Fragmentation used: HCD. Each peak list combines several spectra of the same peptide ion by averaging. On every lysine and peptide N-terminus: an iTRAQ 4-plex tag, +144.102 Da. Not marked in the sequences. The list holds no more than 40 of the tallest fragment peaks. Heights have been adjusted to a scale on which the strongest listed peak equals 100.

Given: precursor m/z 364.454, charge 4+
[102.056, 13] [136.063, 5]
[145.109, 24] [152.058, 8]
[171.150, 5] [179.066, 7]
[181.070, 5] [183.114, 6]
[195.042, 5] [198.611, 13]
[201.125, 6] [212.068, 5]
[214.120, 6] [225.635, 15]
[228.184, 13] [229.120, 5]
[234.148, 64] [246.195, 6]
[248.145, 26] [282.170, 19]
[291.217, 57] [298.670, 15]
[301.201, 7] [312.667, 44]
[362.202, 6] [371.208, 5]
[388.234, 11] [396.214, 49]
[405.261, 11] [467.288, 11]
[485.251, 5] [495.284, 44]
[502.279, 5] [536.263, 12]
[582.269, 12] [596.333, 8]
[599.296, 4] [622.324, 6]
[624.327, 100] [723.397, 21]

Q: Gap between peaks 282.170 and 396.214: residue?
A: It works out to 114.044, which fits asparagine (N) (residue mass 114.043).

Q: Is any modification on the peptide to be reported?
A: None to report.

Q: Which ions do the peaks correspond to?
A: 291.217 y1 +K, 405.261 y2 +N, 282.170 b1 +H, 396.214 b2 +N, 198.611 b2++, 495.284 b3 +V, 248.145 b3++, 624.327 b4 +E, 312.667 b4++, 723.397 b5 +V, 362.202 b5++, 388.234 y2-NH3, 502.279 y3-NH3, 467.288 a3, 596.333 a4, 201.125 internal VE-CO, 214.120 internal NV, 229.120 internal VE, 102.056 Imm-E, 145.109 intact tag

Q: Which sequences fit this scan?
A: {"HNVEVVNNNK": "secure"}

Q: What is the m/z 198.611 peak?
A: The m/z 198.611 peak is b2++, meaning the first 2 residues (HN), charge 2+.

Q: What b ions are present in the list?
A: b1, b2, b3, b4 and b5.